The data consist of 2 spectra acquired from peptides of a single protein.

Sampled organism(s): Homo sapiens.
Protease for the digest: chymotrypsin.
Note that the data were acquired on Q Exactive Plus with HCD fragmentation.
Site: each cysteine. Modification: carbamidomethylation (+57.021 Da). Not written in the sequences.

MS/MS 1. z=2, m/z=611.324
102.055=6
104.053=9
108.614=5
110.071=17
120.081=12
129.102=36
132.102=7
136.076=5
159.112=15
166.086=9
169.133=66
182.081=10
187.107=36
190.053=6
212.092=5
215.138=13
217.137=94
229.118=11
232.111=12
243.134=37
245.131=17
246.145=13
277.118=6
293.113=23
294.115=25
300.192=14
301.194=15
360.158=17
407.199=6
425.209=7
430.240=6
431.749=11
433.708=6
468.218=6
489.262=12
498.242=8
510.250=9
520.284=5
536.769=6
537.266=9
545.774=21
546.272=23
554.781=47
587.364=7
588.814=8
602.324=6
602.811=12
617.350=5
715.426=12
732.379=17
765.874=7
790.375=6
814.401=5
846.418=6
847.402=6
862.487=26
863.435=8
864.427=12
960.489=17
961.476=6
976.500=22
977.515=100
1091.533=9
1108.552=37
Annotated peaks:
m/z 132.102: y1
m/z 246.145: y2
m/z 587.364: y5
m/z 715.426: y6
m/z 862.487: y7
m/z 431.749: y7++
m/z 977.515: y8
m/z 489.262: y8++
m/z 1108.552: y9
m/z 554.781: y9++
m/z 245.131: b2
m/z 360.158: b3
m/z 976.500: b8
m/z 545.774: b9++
m/z 229.118: y2-NH3
m/z 960.489: y8-NH3
m/z 1091.533: y9-NH3
m/z 546.272: y9-NH3++
m/z 536.769: b9-H2O++
m/z 537.266: b9-NH3++
m/z 217.137: a2
m/z 602.324: p-H2O++
m/z 602.811: p-NH3++
m/z 104.053: imm(M)
m/z 120.081: imm(F)
Putative peptide: IMDFQRGKNL (confidence 0.99)

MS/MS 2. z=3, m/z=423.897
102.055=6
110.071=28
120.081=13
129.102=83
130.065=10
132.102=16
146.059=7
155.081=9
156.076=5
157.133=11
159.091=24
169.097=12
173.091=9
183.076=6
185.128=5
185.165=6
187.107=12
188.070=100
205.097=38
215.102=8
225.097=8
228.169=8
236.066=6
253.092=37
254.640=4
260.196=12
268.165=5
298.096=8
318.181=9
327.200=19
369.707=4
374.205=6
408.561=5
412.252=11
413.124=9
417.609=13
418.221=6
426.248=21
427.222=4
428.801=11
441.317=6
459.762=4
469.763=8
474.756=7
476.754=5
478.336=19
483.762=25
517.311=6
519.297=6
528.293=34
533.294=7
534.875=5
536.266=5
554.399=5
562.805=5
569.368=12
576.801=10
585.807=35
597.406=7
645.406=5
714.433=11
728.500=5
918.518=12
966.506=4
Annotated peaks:
m/z 205.097: y1
m/z 318.181: y2
m/z 517.311: y4
m/z 645.406: y5
m/z 918.518: y7
m/z 459.762: y7++
m/z 528.293: y8++
m/z 585.807: y9++
m/z 215.102: b2
m/z 476.754: b8++
m/z 533.294: b9++
m/z 576.801: y9-H2O++
m/z 187.107: a2
m/z 418.221: p-NH3+++
m/z 413.124: internal-DHC
m/z 441.317: internal-LKKA
m/z 110.071: imm(H)
m/z 159.091: imm(W)
Putative peptide: VDHCLKKALW (confidence 0.99)

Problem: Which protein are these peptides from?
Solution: Matrin-3 (MATR3, P43243).

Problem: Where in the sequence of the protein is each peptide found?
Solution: IMDFQRGKNL (402-411), VDHCLKKALW (549-558).

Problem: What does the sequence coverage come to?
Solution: 2%, that is 20 of 847 residues.